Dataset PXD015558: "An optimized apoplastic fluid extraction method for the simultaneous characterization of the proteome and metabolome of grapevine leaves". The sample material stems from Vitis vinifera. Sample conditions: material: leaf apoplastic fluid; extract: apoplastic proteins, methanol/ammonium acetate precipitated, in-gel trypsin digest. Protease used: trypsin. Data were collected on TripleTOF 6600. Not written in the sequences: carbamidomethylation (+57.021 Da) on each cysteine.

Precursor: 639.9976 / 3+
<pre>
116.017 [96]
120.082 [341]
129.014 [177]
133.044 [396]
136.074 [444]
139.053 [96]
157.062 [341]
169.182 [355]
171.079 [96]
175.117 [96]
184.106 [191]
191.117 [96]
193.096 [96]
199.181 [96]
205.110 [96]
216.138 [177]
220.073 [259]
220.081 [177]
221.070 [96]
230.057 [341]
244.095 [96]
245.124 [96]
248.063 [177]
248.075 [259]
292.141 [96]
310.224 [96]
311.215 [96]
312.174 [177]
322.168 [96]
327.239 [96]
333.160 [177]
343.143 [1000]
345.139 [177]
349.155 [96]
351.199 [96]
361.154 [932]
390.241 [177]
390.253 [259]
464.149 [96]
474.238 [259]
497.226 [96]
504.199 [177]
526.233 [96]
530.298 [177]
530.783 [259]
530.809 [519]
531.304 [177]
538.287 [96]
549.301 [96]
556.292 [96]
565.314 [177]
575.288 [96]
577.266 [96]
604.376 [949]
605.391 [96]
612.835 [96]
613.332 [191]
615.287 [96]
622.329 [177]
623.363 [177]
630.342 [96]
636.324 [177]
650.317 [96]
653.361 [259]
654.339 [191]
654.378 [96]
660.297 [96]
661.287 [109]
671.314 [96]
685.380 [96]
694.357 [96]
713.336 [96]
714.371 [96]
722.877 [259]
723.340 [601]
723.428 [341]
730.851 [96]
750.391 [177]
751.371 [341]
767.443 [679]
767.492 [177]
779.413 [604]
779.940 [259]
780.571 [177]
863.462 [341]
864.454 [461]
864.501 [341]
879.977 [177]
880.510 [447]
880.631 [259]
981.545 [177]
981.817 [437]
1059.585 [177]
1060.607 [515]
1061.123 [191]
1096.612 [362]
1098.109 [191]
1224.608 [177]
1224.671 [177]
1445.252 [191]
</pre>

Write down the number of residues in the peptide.
16 amino acid residues.

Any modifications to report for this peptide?
Negative.

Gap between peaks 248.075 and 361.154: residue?
The spacing comes out at 113.079. That corresponds to leucine or isoleucine (L/I), residue mass 113.084.

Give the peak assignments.
y1 +R: 175.117
y3 +SK: 390.241
y5 +TL: 604.376
y6 +Y: 767.443
y7 +L: 880.510
y8 +T: 981.545
y9 +D: 1096.612
y10 +Q: 1224.671
y10(2+): 612.835
y11(2+) +Y: 694.357
y12(2+) +G: 722.877
y13(2+) +I: 779.413
b2 +CS: 248.075
b3 +I: 361.154
b4 +I: 474.238
y6-NH3: 750.391
y11-H2O(2+): 685.380
y12-NH3(2+): 714.371
b2-H2O: 230.057
b3-H2O: 343.143
b15-H2O(2+): 863.462
a1: 133.044
a2: 220.073
a3: 333.160
int. QDT: 345.139
int. GYQ: 349.155
imm(Y): 136.074

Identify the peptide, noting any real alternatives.
* CSIIGYQDTLYTLSKR - 99%

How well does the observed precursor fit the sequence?
The calculated value is m/z 639.9961, and the resulting error is +2.3 ppm.